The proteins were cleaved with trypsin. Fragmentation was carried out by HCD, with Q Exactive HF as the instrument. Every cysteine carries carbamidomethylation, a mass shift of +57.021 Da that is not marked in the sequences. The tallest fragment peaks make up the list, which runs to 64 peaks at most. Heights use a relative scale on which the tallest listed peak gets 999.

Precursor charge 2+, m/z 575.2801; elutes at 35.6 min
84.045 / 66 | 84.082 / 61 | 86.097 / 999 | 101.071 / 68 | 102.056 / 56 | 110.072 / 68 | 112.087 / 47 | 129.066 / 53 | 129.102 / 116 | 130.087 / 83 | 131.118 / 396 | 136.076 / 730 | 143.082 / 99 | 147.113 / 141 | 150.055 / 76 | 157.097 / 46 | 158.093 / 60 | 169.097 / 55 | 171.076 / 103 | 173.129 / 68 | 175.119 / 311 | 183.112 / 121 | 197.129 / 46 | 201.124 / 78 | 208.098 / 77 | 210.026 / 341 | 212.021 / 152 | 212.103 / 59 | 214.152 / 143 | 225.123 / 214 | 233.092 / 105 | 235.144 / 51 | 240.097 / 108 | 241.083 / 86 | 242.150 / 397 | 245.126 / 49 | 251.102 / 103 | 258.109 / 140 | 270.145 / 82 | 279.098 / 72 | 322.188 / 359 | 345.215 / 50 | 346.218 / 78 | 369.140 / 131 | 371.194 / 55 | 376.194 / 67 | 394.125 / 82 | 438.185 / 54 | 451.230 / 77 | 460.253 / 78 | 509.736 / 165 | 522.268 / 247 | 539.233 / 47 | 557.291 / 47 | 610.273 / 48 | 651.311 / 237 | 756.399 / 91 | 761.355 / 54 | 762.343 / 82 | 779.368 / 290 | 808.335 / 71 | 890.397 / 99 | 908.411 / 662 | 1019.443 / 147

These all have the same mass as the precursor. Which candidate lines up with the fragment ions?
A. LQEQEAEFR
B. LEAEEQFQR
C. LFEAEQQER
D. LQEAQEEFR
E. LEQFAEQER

The peptide is LQEQEAEFR (A).

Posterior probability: 0.99
Marked peaks:
Imm-E-18: 84.045
Imm-L/I: 86.097
Imm-Q: 101.071
Imm-E: 102.056
Imm-R-17: 112.087
y1-17: 158.093
y1: 175.119
a2: 214.152
b2-17: 225.123
internal QE-18: 240.097
b2: 242.150
internal QE: 258.109
y2: 322.188
b3: 371.194
y3: 451.230
y8-18^2: 509.736
y4: 522.268
y5: 651.311
y6-18: 761.355
y6-17: 762.343
y6: 779.368
y7-18: 890.397
y7: 908.411
y8-17: 1019.443
Another precursor seems to contribute: YDDM[Oxidation]ATCMK [z=2] - y1 147.113, b2 279.098, b3 394.125, y3 438.185, y4 539.233, y5 610.273